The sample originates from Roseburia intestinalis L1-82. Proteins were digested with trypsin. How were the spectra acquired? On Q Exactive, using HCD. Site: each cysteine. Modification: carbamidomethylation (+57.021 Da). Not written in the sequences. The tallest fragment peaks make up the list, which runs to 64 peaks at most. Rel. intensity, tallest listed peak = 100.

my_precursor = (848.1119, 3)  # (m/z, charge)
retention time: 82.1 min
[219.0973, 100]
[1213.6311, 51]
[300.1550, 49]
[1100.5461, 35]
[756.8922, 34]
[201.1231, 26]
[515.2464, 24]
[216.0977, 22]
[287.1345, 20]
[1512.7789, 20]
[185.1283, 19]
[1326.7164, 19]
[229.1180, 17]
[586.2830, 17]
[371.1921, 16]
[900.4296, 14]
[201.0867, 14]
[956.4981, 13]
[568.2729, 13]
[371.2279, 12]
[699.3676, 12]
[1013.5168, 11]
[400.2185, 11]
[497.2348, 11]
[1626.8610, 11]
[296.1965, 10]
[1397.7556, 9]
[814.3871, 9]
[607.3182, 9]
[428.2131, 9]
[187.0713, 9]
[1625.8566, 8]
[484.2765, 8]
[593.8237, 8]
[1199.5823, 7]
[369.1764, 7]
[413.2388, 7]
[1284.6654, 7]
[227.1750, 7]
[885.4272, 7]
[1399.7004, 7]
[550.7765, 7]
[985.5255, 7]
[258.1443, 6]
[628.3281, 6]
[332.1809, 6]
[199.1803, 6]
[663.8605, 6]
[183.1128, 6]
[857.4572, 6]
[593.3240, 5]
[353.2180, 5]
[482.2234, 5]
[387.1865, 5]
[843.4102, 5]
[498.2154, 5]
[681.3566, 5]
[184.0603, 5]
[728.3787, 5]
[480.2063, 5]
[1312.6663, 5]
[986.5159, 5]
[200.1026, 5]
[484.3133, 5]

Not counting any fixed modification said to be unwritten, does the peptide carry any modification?
No, none to report.

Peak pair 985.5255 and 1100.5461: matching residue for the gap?
Observed difference: 115.0206. Matching residue: aspartate (D). Residue mass: 115.0269.

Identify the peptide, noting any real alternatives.
ISLGLEDKEDLIADISQALDAIAE (prob. 0.99)

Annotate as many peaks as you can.
ion	m/z
b2-H2O	183.11
internal-IA	185.13
internal-AD	187.07
internal-LI-CO	199.18
internal-QA	200.10
y2-H2O	201.09
b2	201.12
internal-SQ	216.10
y2	219.10
internal-LI	227.18
internal-DL	229.12
internal-KE	258.14
internal-SQA	287.13
b3-H2O	296.20
internal-GLE	300.16
y3	332.18
b4-H2O	353.22
internal-ALDA	371.19
b4	371.23
internal-ADIS	387.19
internal-ISQA	400.22
internal-LGLE	413.24
internal-QALD	428.21
b5	484.31
b10^2+	550.78
b11^2+	607.32
b12^2+	663.86
b7	728.38
b14^2+	756.89
y9-NH3	900.43
b18^2+	956.50
b9	985.53
y10-NH3	1013.52
b10	1100.55
y12-NH3	1199.58
b11	1213.63
y13-NH3	1312.67
b12	1326.72
b13	1397.76
b14	1512.78
b15	1625.86
b15 isotope	1626.86

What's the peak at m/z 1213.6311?
m/z 1213.6311 is assigned as b11, that is, the first 11 residues (ISLGLEDKEDL), charge 1+.

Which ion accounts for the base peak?
m/z 219.0973 is y2: the last 2 residues (AE), charge 1+.